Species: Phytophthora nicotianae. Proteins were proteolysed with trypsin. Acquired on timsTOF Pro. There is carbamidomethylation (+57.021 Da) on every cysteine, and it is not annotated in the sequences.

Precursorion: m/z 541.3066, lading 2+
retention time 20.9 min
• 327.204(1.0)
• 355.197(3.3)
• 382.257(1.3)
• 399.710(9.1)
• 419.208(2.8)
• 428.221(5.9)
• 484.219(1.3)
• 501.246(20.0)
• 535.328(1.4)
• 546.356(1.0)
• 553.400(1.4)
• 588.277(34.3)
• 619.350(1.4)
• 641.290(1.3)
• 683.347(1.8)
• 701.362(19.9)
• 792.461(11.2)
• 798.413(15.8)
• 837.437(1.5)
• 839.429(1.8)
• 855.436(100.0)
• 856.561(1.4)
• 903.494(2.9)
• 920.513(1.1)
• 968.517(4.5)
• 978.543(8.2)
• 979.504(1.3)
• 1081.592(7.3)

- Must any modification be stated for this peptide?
  No modifications to list.

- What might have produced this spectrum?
  LIGPLSPNDR (prob. 99%)

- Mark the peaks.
  355.197 = GPLS internal; 399.710 = y7++; 428.221 = y8++; 484.219 = y4-NH3; 501.246 = y4; 588.277 = y5; 683.347 = y6-H2O; 701.362 = y6; 792.461 = b8; 798.413 = y7; 855.436 = y8; 968.517 = y9

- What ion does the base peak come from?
  The annotation at m/z 855.436 is y8, which stands for the last 8 residues (GPLSPNDR), charge 1+.

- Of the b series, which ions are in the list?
  b8.

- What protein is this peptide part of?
  Annexin (Annexin) Family (AM587_10009656, A0A0W8CHU2), residues 48 to 57; it is shared, with other genes numbering 2.

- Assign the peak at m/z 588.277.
  Identity of m/z 588.277: y5 - the last 5 residues (SPNDR), charge 1+.